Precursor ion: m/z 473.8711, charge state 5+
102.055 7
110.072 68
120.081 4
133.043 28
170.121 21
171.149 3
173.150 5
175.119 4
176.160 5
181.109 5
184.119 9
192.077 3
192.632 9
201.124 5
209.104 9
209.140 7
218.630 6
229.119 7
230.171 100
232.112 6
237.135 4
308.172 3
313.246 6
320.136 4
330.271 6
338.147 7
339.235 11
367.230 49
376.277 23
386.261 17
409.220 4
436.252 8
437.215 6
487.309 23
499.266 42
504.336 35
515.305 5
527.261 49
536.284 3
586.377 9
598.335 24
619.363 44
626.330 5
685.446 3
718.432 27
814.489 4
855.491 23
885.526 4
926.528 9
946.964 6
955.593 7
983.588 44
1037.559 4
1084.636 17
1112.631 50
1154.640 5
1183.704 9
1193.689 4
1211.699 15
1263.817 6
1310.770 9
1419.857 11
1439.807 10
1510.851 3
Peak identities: 376.28 is y(1) | 504.34 is y(2) | 619.36 is y(3) | 718.43 is y(4) | 855.49 is y(5) | 926.53 is y(6) | 1154.64 is y(8) | 367.23 is b(1) | 184.12 is b(1) 2+ | 527.26 is b(2) | 626.33 is b(3) | 983.59 is b(4) | 1112.63 is b(5) | 1211.70 is b(6) | 1310.77 is b(7) | 1439.81 is b(8) | 1510.85 is b(9) | 487.31 is y(2)-NH3 | 1037.56 is y(7)-H2O | 1193.69 is b(6)-H2O | 339.24 is a(1) | 499.27 is a(2) | 598.34 is a(3) | 955.59 is a(4) | 1084.64 is a(5) | 1183.70 is a(6) | 181.11 is int AH-CO | 201.12 is int EV-CO | 209.10 is int AH | 209.14 is int HV-CO | 229.12 is int EV | 237.14 is int HV | 308.17 is int AHV | 320.14 is int EAH-H2O | 338.15 is int EAH | 437.22 is int VEAH | 586.38 is int VK[+229.1629]E | 685.45 is int VK[+229.1629]EV | 102.06 is Imm-E | 110.07 is Imm-H | 133.04 is Imm-C(cam) | 230.17 is cleaved tag
Leading candidate: [+229.1629]-HC[+57.0215]VK[+229.1629]EVVEAHVDQK[+229.1629]
Estimated confidence: 99%
Modifications: a TMT 6/10/11-plex tag on the N-terminus, carbamidomethylation on C2, a TMT 6/10/11-plex tag on K4 and a TMT 6/10/11-plex tag on K14
Calculated monoisotopic mass: 2364.3192 Da
Precursor mass error: -0.0 ppm
Backbone bonds with an ion: 13 of 13
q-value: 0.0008
Taxon: Homo sapiens
Observed mass: 2364.319 Da
Residues whose order the peaks leave open: none

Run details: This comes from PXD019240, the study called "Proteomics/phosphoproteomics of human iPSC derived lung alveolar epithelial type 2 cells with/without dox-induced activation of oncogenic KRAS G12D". In terms of species, the sample is from Homo sapiens. Tryptic digestion, TMT 10-plex labelling of eight samples, pooling, basic reversed-phase HPLC into 12 fractions; each fraction analysed directly for proteome and after phosphopeptide enrichment; HCD on Q Exactive HF-X; MaxQuant/Andromeda peak lists. The sample: strain: iPSC line with NKX2-1 GFP and SFTPC tdTomato reporters; material: iPSC-derived alveolar epithelial type 2 cells; genotype: doxycycline-inducible KRAS G12D in AAVS1; extract: whole proteome; tmt mix: doxycycline vs vehicle. Protease: trypsin. Acquisition instrument: Q Exactive HF-X. The software merged each recognised isotope cluster into one peak at charge 1.